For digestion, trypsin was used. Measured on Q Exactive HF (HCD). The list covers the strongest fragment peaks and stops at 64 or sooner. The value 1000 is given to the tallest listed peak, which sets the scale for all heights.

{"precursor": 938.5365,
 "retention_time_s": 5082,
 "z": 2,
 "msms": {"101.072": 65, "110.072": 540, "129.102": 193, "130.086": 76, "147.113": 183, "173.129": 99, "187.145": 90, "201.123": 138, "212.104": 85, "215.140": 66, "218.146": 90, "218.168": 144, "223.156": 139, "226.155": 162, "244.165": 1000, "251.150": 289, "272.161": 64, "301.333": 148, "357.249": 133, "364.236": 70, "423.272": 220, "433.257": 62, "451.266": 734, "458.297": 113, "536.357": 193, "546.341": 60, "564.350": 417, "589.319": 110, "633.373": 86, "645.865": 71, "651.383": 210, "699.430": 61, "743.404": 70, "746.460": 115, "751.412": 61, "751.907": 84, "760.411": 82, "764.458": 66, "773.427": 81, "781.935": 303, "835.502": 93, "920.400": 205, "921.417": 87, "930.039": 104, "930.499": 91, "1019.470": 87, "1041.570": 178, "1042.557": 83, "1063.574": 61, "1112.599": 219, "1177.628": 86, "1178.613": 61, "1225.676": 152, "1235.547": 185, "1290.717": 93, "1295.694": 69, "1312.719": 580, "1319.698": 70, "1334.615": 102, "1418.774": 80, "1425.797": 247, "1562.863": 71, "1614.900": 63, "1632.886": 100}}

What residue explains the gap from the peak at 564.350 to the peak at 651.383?
Observed difference: 87.033. Matching residue: serine (S). Residue mass: 87.032.

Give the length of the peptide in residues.
17 residues in total.

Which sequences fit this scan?
  SLIHLSLANNNLQTLPK 99%

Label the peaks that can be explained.
Imm-Q (101.072), Imm-H (110.072), y1-H2O (129.102), y1-NH3 (130.086), y1 (147.113), a2 (173.129), internal-TL-CO (187.145), b2 (201.123), internal-TL (215.140), internal-IH-CO (223.156), y2-H2O (226.155), y2 (244.165), internal-IH (251.150), internal-SLA (272.161), y3 (357.249), internal-LIH (364.236), a4 (423.272), b4-H2O (433.257), b4 (451.266), y4 (458.297), a5 (536.357), b5-H2O (546.341), b5 (564.350), b11 2+ (589.319), b6-H2O (633.373), b12 2+ (645.865), b6 (651.383), b7-H2O (746.460), b14-H2O 2+ (751.412), b14-NH3 2+ (751.907), b14 2+ (760.411), b7 (764.458), y14-NH3 2+ (773.427), y14 2+ (781.935), b8 (835.502), y9 (1041.570), y10 (1112.599), b11 (1177.628), y11 (1225.676), b12 (1290.717), y12-NH3 (1295.694), y12 (1312.719), b13 (1418.774), y13 (1425.797), y14 (1562.863), b15-H2O (1614.900), b15 (1632.886)